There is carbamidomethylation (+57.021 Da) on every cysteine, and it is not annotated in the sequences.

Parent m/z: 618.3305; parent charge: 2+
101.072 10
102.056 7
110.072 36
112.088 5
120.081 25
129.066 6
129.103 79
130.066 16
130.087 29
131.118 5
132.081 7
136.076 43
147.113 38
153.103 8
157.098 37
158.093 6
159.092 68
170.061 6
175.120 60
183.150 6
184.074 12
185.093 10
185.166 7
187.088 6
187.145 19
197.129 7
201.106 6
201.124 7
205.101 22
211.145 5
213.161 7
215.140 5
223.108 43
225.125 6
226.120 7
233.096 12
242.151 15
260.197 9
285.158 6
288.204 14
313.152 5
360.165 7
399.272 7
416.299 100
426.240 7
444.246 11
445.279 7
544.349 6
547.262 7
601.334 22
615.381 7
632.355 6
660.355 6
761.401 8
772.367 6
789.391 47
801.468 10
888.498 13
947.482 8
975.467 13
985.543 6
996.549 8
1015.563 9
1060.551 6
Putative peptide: SYPSWAVNALK, 0.90
Modifications: none
Calculated mass: 1234.6346 Da
Precursor mass error: +9.6 ppm
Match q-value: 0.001
Protein match: Queuine tRNA-ribosyltransferase catalytic subunit 1 (NCU07015, V5IQK1)
Location: 427-437
Protein's organism: Neurospora crassa
Observed mass: 1234.646 Da
Order not shown by the fragments: S1-Y2, N8-A9
Peak labels: y1-H2O = 129.103; immonium W = 159.092; a2 = 223.108; immonium Y = 136.076; y1 = 147.113; y1-NH3 = 130.087; y8 = 888.498; b2-H2O = 233.096; y7 = 801.468; y2 = 260.197; y4 = 445.279; y6 = 615.381; int. AVN = 285.158; y9 = 985.543; y5 = 544.349

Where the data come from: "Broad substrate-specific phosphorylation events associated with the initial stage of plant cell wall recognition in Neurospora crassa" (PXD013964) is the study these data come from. Sample species: Neurospora crassa. Digestion was done with trypsin. The instrument in this experiment was Q Exactive.